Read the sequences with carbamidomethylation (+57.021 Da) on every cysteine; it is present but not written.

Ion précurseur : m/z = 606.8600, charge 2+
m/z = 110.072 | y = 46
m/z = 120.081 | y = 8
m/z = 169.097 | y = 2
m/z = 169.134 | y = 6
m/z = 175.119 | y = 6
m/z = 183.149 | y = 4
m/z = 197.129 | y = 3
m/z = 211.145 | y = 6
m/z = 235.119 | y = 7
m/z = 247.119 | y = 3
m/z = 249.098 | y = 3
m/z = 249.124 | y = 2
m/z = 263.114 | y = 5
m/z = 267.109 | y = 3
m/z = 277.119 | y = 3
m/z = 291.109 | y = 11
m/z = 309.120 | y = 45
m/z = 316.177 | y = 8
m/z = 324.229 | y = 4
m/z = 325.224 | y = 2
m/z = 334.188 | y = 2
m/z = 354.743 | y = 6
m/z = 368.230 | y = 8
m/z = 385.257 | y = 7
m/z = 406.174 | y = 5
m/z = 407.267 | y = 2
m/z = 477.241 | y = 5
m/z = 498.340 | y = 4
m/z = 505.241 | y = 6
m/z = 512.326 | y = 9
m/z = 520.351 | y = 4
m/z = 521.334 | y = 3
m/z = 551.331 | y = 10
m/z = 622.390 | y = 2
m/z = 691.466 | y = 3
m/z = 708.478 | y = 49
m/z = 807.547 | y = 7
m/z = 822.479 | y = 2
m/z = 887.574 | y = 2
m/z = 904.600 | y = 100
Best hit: (+42.01)-EHPVPLLPIR
Estimated probability: 99%
Mods: acetylation on the N-terminus; Formula: C57H93N15O14; Precursor mass error: +2.3 ppm; Backbone bonds with an ion: 7 of 9; Protein match: Hematopoietic lineage cell-specific protein (HCLS1, P14317); Location: 322-331; Taxon: Homo sapiens; Precursor neutral mass: 1211.705 Da; Residues the ladder does not order: P5-L6, P8-I9
Matched peaks:
m/z = 110.072 | y = 46 | id = imm H
m/z = 120.081 | y = 8 | id = n/a
m/z = 169.097 | y = 2 | id = n/a
m/z = 169.134 | y = 6 | id = internal PV-CO
m/z = 175.119 | y = 6 | id = y1
m/z = 183.149 | y = 4 | id = internal PL-CO
m/z = 197.129 | y = 3 | id = internal PV
m/z = 211.145 | y = 6 | id = internal PL
m/z = 235.119 | y = 7 | id = internal HP
m/z = 247.119 | y = 3 | id = n/a
m/z = 249.098 | y = 3 | id = n/a
m/z = 249.124 | y = 2 | id = n/a
m/z = 263.114 | y = 5 | id = n/a
m/z = 267.109 | y = 3 | id = n/a
m/z = 277.119 | y = 3 | id = n/a
m/z = 291.109 | y = 11 | id = b2-H2O
m/z = 309.120 | y = 45 | id = b2
m/z = 316.177 | y = 8 | id = n/a
m/z = 324.229 | y = 4 | id = internal PLL
m/z = 325.224 | y = 2 | id = n/a
m/z = 334.188 | y = 2 | id = internal HPV
m/z = 354.743 | y = 6 | id = y6++
m/z = 368.230 | y = 8 | id = y3-NH3
m/z = 385.257 | y = 7 | id = y3
m/z = 406.174 | y = 5 | id = b3
m/z = 407.267 | y = 2 | id = internal PVPL
m/z = 477.241 | y = 5 | id = n/a
m/z = 498.340 | y = 4 | id = y4
m/z = 505.241 | y = 6 | id = b4
m/z = 512.326 | y = 9 | id = n/a
m/z = 520.351 | y = 4 | id = internal PVPLL
m/z = 521.334 | y = 3 | id = y9++
m/z = 551.331 | y = 10 | id = n/a
m/z = 622.390 | y = 2 | id = n/a
m/z = 691.466 | y = 3 | id = n/a
m/z = 708.478 | y = 49 | id = y6
m/z = 807.547 | y = 7 | id = y7
m/z = 822.479 | y = 2 | id = n/a
m/z = 887.574 | y = 2 | id = y8-NH3
m/z = 904.600 | y = 100 | id = y8

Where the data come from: Sample: Homo sapiens. Digestion: trypsin. Fragmentation = HCD.